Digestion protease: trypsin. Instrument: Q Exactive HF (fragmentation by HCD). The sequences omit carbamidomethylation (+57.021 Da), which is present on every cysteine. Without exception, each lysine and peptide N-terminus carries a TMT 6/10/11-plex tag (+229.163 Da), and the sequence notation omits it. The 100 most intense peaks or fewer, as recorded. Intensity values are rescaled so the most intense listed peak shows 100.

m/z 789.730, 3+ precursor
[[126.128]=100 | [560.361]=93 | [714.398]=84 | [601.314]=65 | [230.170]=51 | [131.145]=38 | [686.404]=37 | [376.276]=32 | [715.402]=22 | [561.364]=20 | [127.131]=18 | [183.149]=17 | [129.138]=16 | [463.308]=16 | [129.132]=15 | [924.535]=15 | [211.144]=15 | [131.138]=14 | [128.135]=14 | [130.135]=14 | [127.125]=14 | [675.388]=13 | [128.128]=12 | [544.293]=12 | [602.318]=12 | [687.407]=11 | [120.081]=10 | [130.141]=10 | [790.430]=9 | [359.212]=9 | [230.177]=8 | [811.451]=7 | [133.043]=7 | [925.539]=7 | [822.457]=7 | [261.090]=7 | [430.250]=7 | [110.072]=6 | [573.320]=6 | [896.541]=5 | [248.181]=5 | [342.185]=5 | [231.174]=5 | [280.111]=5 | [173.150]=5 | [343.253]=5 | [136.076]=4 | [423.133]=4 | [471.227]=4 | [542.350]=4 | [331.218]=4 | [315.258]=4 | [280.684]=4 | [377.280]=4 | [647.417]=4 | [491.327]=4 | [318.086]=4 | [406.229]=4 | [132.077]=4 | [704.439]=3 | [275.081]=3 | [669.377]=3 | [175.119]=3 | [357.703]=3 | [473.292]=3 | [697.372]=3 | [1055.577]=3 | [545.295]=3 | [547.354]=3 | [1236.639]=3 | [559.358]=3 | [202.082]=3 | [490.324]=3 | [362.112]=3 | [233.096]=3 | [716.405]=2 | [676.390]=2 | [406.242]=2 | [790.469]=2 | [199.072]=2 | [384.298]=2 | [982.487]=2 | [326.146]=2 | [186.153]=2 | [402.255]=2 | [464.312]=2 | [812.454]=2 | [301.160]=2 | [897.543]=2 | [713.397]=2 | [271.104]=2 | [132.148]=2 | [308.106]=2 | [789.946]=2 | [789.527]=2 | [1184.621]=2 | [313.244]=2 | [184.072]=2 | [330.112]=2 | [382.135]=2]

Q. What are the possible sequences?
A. EANGLPIMESNCFDPSK
Estimated confidence: 99%
Close rivals: none

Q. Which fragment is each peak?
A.
126.128  reporter ion
560.361  y(3)
714.398  b(5)
601.314  b(4)
230.170  tag ion
131.145  reporter ion
686.404  a(5)
376.276  y(1)
715.402  b(5) M+1
561.364  y(3) M+1
127.131  reporter ion
183.149  internal LP-CO
129.138  reporter ion
463.308  y(2)
129.132  reporter ion
924.535  b(7)
211.144  internal LP
131.138  reporter ion
128.135  reporter ion
130.135  reporter ion
127.125  reporter ion
675.388  y(4)
128.128  reporter ion
544.293  b(3)
602.318  b(4) M+1
687.407  a(5) M+1
120.081  imm F
130.141  reporter ion
359.212  b(1)
811.451  b(6)
133.043  imm C(cam)
925.539  b(7) M+1
822.457  y(5)
261.090  internal ME
430.250  b(2)
573.320  a(4)
896.541  a(7)
342.185  internal PIM
231.174  tag ion M+1
280.111  internal CF-CO
423.133  internal CFD
471.227  internal PIME
542.350  y(3)-H2O
331.218  a(1)
280.684  y(3)++
377.280  y(1) M+1
275.081  internal NC
697.372  b(5)-NH3
1055.577  b(8)
545.295  b(3) M+1
202.082  internal SN
362.112  internal SNC
233.096  internal ME-CO
716.405  b(5) M+2
676.390  y(4) M+1
982.487  y(6)
402.255  a(2)
464.312  y(2) M+1
812.454  b(6) M+1
897.543  a(7) M+1
132.148  reporter ion M+1
308.106  internal CF
1184.621  b(9)
184.072  internal SN-H2O